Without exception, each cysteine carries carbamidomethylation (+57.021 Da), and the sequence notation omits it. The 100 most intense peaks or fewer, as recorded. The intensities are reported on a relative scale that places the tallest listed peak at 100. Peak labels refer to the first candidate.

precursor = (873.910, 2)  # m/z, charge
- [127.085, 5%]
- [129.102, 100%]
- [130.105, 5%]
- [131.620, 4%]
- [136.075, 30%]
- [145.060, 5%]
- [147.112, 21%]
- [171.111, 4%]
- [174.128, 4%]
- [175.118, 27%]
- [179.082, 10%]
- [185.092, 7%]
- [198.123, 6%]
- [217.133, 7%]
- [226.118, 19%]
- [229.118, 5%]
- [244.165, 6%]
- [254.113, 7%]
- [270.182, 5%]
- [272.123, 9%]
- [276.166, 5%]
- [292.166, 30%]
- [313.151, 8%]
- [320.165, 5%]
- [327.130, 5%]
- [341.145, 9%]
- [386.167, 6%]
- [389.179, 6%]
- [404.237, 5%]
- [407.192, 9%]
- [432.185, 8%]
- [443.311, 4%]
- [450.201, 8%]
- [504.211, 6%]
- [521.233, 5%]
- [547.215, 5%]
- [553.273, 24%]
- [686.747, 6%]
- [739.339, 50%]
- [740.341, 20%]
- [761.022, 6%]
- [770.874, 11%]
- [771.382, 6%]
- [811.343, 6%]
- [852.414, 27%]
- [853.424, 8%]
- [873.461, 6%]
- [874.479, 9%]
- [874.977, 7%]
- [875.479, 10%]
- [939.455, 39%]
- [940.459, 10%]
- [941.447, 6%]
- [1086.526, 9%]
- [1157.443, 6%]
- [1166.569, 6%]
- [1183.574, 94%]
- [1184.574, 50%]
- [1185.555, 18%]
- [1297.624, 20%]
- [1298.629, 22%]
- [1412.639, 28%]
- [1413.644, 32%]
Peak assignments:
  136.075 imm Y
  145.060 int. GS
  175.118 y1
  179.082 a1
  327.130 int. DNP
  432.185 b3-H2O
  450.201 b3
  547.215 b4-NH3
  553.273 y5
  739.339 y7
  740.341 y7 isotope
  770.874 y14++
  771.382 y14++ isotope
  852.414 y8
  853.424 y8 isotope
  939.455 y9
  940.459 y9 isotope
  1086.526 y10
  1166.569 y11-NH3
  1183.574 y11
  1184.574 y11 isotope
  1297.624 y12
  1298.629 y12 isotope
  1412.639 y13
  1413.644 y13 isotope
Proposed peptide: (+43.01)-YKDNPFSLGESFGSR - 0.99
Mods: carbamylation on the N-terminus
Formula: C77H111N21O26
Calculated monoisotopic mass: 1745.8009 Da
Protein's organism: Homo sapiens
Neutral mass: 1745.805 Da
Order not shown by the fragments: G9-E10, S11-S14

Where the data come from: Source organism: Homo sapiens. Sample details: material: lung tissue; clinical group: lung squamous cell carcinoma tumor; method: label-free LC-MS/MS, Q Exactive, basic reversed-phase fractionation; fraction: bRPLC fraction 12. Digestion enzyme: trypsin. The technique used to fragment the peptides was HCD.